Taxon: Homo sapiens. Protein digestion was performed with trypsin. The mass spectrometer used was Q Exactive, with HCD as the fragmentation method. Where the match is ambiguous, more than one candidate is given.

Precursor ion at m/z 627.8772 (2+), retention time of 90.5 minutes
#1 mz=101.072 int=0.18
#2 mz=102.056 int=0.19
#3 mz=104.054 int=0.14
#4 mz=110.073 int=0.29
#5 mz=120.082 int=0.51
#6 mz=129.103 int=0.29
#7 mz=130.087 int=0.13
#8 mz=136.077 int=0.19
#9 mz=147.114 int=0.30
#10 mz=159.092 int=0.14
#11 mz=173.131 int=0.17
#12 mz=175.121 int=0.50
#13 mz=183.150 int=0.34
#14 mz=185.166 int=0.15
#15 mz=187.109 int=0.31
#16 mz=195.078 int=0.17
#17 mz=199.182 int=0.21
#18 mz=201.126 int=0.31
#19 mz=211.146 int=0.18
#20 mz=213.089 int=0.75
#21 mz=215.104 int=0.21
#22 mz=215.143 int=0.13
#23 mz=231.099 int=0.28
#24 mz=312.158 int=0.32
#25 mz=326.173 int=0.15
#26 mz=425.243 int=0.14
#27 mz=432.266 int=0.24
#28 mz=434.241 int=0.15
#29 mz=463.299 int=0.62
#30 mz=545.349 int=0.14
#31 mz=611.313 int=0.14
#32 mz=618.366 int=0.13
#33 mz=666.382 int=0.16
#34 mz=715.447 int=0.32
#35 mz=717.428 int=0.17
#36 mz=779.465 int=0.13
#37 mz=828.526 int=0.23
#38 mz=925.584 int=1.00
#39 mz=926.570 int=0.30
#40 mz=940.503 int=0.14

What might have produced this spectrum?
ETVPLDVLQIK
Chance of being right: 0.99

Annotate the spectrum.
m/z 101.072: immonium Q
m/z 102.056: a1
m/z 129.103: y1-H2O
m/z 130.087: y1-NH3
m/z 147.114: y1
m/z 213.089: b2-H2O
m/z 231.099: b2
m/z 312.158: b3-H2O
m/z 326.173: int(PLD)
m/z 425.243: int(VPLD)
m/z 463.299: y8++
m/z 715.447: y6
m/z 828.526: y7
m/z 925.584: y8

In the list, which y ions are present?
y1, y6, y7 and y8.

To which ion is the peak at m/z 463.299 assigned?
m/z: 463.299 | Ion: y8++ | Description: the last 8 residues (PLDVLQIK), charge 2+

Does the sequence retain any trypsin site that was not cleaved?
The peptide contains none.